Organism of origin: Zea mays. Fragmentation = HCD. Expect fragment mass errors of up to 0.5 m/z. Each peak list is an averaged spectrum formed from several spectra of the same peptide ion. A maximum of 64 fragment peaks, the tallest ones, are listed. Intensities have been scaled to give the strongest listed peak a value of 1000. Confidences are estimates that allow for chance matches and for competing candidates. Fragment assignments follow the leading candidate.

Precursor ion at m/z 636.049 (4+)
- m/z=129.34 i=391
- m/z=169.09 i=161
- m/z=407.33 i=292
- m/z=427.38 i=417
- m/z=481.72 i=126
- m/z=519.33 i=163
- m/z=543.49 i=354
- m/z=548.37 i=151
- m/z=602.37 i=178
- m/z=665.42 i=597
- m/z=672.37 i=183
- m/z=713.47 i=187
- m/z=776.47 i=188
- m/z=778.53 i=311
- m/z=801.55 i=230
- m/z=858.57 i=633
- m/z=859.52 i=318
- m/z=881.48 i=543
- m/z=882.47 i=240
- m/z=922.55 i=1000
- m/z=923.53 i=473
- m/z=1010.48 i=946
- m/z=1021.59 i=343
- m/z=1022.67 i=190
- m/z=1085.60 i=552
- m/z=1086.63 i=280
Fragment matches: [(665.42, "y5+"), (778.53, "y6+"), (922.55, "y8+"), (1085.60, "y9+"), (543.49, "y9++"), (881.48, "b8+"), (548.37, "y14-H2O+++"), (801.55, "b14-H2O++"), (923.53, "y8+ M+1"), (1086.63, "y9+ M+1")]
Ranking: {"YLGLPAEHPDAYEYGSIM[+15.9949]YHAK": "tentative"}